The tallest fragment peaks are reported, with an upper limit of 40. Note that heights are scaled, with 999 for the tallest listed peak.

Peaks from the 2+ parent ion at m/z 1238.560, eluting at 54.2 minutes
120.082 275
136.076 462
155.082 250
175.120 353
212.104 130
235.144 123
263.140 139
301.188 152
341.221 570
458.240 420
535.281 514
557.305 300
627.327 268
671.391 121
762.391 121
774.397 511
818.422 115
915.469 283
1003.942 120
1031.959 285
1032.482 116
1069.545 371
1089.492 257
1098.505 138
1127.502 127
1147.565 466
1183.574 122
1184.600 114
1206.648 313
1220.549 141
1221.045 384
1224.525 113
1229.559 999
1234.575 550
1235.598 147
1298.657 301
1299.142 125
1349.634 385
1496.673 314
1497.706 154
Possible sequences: {"EGLNGGGGGGSHFDSPFEFGFTFR": "strong, 90%"}
Modifications: none; Theoretical neutral mass: 2475.0880 Da; Matched intensity: 43%; Protein match: DnaJ homolog subfamily B member 6 (DNAJB6, O75190); Measured neutral mass: 2475.105 Da
Annotated peaks: 120.082 = imm(F); 175.120 = y(1)+; 627.327 = y(5)+; 774.397 = y(6)+; 1031.959 = y(20)++; 1032.482 = y(8)-H2O+; 1127.502 = b(13)+; 1147.565 = y(9)+; 1224.525 = b(14)-H2O+; 1229.559 = prec-H2O++; 1234.575 = y(10)+; 1349.634 = y(11)+; 1496.673 = y(12)+

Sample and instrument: organism=Homo sapiens. Enzymatic digestion was performed using trypsin. Frag. method: HCD.